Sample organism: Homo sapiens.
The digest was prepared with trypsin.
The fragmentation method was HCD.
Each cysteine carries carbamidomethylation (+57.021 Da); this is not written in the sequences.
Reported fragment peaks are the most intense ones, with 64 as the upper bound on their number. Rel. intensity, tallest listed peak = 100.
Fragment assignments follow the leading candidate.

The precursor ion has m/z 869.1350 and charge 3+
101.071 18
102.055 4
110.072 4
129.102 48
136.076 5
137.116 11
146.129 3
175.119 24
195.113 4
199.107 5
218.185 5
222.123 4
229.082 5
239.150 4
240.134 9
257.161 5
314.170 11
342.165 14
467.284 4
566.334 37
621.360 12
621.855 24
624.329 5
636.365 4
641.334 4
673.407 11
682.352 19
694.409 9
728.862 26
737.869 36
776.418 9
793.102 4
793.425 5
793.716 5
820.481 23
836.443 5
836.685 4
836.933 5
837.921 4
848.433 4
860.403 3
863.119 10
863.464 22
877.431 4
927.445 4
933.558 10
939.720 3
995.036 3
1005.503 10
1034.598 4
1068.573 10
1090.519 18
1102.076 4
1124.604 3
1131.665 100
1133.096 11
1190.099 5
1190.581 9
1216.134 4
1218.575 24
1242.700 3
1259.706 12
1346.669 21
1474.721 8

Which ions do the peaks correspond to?
1131.665,y9
566.334,y9²⁺
737.869,b12²⁺
728.862,b12-H2O²⁺
1218.575,b10
175.119,y1
621.855,y10-NH3²⁺
820.481,y6
863.464,prec-NH3³⁺
1346.669,b11
1090.519,b9
101.071,Q immonium
342.165,b3
621.360,y10-H2O²⁺
1259.706,y10
314.170,a3
673.407,y5
1068.573,y17²⁺
863.119,prec-H2O³⁺
933.558,y7
694.409,y11²⁺
1190.581,a10
1474.721,b12
199.107,internal PT
136.076,Y immonium
229.082,b2
836.933,b14²⁺
257.161,internal QK
927.445,b8
793.102,y19³⁺
102.055,E immonium
1034.598,y8
1216.134,b20²⁺
467.284,y7²⁺
1242.700,y10-NH3

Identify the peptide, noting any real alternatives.
1. [Acetyl]-ADIQTERAYQKQPTIFQNKKR (confidence 0.99)